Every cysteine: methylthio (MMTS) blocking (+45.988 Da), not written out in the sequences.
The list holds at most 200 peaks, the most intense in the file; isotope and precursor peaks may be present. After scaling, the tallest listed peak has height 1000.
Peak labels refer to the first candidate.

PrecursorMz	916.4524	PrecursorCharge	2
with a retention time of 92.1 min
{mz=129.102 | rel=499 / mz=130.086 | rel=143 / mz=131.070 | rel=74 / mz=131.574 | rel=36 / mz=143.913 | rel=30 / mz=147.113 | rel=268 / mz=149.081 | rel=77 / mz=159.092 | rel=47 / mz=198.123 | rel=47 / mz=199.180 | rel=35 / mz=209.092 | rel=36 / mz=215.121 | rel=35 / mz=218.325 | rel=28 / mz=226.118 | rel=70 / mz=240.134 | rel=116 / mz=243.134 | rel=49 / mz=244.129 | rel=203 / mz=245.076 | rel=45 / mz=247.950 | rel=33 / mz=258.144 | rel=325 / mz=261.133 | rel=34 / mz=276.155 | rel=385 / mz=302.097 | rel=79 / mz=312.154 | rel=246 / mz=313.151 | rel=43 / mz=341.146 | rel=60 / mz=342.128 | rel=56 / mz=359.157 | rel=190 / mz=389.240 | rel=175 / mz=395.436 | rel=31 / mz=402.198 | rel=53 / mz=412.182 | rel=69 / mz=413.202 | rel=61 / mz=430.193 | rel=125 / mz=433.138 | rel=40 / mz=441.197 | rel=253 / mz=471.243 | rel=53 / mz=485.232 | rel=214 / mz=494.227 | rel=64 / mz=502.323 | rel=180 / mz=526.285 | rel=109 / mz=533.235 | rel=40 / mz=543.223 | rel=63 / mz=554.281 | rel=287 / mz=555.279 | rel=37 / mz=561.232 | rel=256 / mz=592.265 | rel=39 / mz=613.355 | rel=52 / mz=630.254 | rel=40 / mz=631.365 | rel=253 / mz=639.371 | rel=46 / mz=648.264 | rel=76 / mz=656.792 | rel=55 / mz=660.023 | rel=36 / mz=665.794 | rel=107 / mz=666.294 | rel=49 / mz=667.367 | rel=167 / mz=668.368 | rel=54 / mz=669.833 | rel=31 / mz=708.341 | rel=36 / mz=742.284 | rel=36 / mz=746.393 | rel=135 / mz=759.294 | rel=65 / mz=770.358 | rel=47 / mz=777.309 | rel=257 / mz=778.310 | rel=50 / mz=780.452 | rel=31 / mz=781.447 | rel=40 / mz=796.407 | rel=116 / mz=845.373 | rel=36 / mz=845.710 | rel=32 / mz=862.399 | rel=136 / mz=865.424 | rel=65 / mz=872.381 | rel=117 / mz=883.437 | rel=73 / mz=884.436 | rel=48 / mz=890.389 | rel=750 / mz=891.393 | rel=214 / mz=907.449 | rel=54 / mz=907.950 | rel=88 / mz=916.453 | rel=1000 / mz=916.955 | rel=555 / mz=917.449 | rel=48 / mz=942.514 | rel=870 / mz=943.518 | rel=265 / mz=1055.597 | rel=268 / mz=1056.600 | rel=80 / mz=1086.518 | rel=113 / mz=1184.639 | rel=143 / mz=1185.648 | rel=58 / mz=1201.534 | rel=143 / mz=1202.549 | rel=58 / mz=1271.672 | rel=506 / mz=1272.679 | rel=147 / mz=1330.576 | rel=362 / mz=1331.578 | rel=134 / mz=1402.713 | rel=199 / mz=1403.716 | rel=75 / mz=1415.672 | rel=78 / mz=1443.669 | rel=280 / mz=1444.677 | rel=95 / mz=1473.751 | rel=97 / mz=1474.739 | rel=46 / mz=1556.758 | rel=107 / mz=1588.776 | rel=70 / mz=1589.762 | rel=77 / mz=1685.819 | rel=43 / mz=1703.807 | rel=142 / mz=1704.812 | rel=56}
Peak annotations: 916.453 is parent 2+, 942.514 is y8, 890.389 is b8, 916.955 is parent 2+ iso1, 1271.672 is y11, 129.102 is y1-H2O, 276.155 is y2, 1330.576 is b12, 258.144 is y2-H2O, 554.281 is int(PVDEL), 1443.669 is b13, 1055.597 is y9, 147.113 is y1, 943.518 is y8 iso1, 777.309 is b7, 561.232 is b5, 441.197 is int(PVDE), 631.365 is y5, 312.154 is int(PVD), 891.393 is b8 iso1, 244.129 is b2, 1402.713 is y12, 359.157 is b3, 502.323 is y4, 389.240 is y3, 667.367 is int(PVDELI), 1272.679 is y11 iso1, 1184.639 is y10, 1201.534 is b11, 130.086 is y1-NH3, 1703.807 is y15, 862.399 is a8, 746.393 is y6, 1331.578 is b12 iso1, 430.193 is b4, 872.381 is b8-H2O, 1086.518 is b10, 665.794 is b12 2+, 1556.758 is b14, 1473.751 is y13, 1444.677 is b13 iso1, 907.950 is parent-NH3 2+, 1056.600 is y9 iso1, 302.097 is int(DDA), 1415.672 is a13, 648.264 is b6, 1403.716 is y12 iso1, 226.118 is b2-H2O, 1588.776 is y14, 412.182 is b4-H2O, 759.294 is b7-H2O, 494.227 is b9 2+, 543.223 is b5-H2O, 341.146 is b3-H2O, 1185.648 is y10 iso1, 342.128 is b3-NH3, 1704.812 is y15 iso1, 656.792 is b12-H2O 2+, 668.368 is int(PVDELI) iso1, 907.449 is parent-H2O 2+, 471.243 is int(DELI), 402.198 is a4, 613.355 is y5-H2O, 778.310 is b7 iso1, 666.294 is b12 2+ iso1, 243.134 is int(EL), 917.449 is parent 2+ iso2, 770.358 is b14-NH3 2+, 245.076 is int(DE), 533.235 is a5, 630.254 is b6-H2O, 433.138 is int(DDAM), 592.265 is b11-H2O 2+
Proposed peptides: {"KDDAMSELPVDELIEK": "99%"}
Error: -1.0 ppm | Share of listed intensity explained: 87% | Bonds covered: 15 of 15 | Order not shown by the fragments: none

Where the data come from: Taxonomy: Marchantia polymorpha. enzyme=trypsin. The mass spectrometer used was Orbitrap Exploris 480, with HCD as the fragmentation method.